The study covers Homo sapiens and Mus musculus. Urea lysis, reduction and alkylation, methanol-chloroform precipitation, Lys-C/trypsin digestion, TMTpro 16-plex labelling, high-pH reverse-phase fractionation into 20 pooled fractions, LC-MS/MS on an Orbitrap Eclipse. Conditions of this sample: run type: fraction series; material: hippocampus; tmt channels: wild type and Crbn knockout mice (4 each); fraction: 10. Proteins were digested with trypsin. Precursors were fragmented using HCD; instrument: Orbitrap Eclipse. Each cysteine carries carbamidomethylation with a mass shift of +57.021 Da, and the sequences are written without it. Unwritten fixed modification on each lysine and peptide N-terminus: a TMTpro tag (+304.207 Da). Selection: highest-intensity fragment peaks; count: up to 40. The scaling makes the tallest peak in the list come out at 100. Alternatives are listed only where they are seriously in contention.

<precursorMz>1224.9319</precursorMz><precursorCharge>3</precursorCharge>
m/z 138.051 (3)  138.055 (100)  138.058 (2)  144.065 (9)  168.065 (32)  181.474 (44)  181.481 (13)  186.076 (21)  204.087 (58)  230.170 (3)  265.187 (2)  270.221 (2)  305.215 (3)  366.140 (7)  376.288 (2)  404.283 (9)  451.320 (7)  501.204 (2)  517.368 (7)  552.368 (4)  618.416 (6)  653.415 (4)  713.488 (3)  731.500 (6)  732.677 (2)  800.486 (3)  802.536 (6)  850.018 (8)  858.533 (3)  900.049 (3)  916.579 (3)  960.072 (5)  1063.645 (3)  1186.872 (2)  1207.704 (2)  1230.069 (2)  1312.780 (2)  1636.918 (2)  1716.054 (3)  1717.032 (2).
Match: VLTLANFTTK carrying about 1956 Da of N-glycan of unsettled composition, taking the precursor as the M+1 isotope peak (90%)
Precursor neutral mass: 3671.774 Da
Fragment assignments: {"y1": 451.320, "y2": 552.368, "y3": 653.415, "y4": 800.486, "y9": 1312.780, "b1": 404.283, "b2": 517.368, "b3": 618.416, "b4": 731.500, "b5": 802.536, "b6": 916.579, "b7": 1063.645, "b4-H2O": 713.488, "a1": 376.288, "oxonium HexNAc fragment": 138.055, "oxonium HexNAc fragment": 144.065, "oxonium HexNAc-2H2O": 168.065, "oxonium HexNAc-H2O": 186.076, "oxonium HexNAc": 204.087, "oxonium HexHexNAc": 366.140, "Y0²⁺": 858.533, "Y1²⁺": 960.072, "Y0": 1716.054, "tag ion": 305.215}